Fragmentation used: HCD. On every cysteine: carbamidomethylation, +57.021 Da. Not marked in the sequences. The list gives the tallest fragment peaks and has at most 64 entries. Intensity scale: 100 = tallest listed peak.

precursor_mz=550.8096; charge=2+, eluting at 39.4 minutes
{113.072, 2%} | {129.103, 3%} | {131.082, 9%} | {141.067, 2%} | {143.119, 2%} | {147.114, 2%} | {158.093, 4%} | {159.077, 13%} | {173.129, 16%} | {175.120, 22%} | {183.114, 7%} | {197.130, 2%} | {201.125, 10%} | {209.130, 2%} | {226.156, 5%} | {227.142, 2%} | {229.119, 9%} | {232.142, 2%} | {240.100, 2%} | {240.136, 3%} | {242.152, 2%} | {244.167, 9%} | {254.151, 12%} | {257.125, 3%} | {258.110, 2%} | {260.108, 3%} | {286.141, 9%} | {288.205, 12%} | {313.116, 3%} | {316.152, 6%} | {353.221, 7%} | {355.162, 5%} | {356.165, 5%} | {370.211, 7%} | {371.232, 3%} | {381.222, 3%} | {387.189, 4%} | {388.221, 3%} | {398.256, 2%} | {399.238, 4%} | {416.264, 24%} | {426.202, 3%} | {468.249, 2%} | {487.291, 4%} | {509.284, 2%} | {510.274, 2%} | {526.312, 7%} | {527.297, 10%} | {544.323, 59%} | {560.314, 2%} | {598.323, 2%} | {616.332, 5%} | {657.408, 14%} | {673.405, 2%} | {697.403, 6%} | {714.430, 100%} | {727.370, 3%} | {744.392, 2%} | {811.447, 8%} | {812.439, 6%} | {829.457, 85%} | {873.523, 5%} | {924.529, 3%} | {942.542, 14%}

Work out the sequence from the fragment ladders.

With m/z 550.8096 and charge 2+, the precursor has a neutral mass of 1099.605 Da.

y series read C-terminus first; origin at water plus a proton (19.018):
y1 175.120: +156.102 = R
y2 288.205: +113.085 = L/I
y3 416.264: +128.059 = Q
y4 544.323: +128.059 = Q
y5 657.408: +113.085 = L/I
y6 714.430: +57.022 = G
y7 829.457: +115.027 = D
y8 942.542: +113.085 = L/I
MH+ - last y ion: 158.07 = a gap, perhaps A + S, or G + T

b series, read from the N-terminus, beginning at a proton (1.007):
b2 159.077: +158.070 = a gap, perhaps A + S, or G + T
b4 387.189: +228.112 = a gap, perhaps D + L/I, or E + V, or M + P

Sequence with mass gaps: [gap 158.070]LDGLQQLR. Read L as L or I.

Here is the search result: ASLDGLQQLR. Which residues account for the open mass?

The gap of 158.070 is AS, calculated 158.069.
Its calculated mass is 1099.599 Da, and the precursor gives 1099.605.

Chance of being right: 0.99
Assigned peaks: 131.082 = a2+ | 141.067 = b2-H2O+ | 158.093 = y1-NH3+ | 159.077 = b2+ | 173.129 = int SL-CO | 175.120 = y1+ | 183.114 = int SL-H2O | 201.125 = int SL | 229.119 = int LD | 242.152 = int LQ | 244.167 = a3+ | 254.151 = b3-H2O+ | 257.125 = int QQ | 286.141 = int LDG | 288.205 = y2+ | 316.152 = int SLD | 370.211 = int LQQ | 387.189 = b4+ | 398.256 = y3-H2O+ | 399.238 = y3-NH3+ | 416.264 = y3+ | 426.202 = b5-H2O+ | 526.312 = y4-H2O+ | 527.297 = y4-NH3+ | 544.323 = y4+ | 657.408 = y5+ | 697.403 = y6-NH3+ | 714.430 = y6+ | 811.447 = y7-H2O+ | 829.457 = y7+ | 924.529 = y8-H2O+ | 942.542 = y8+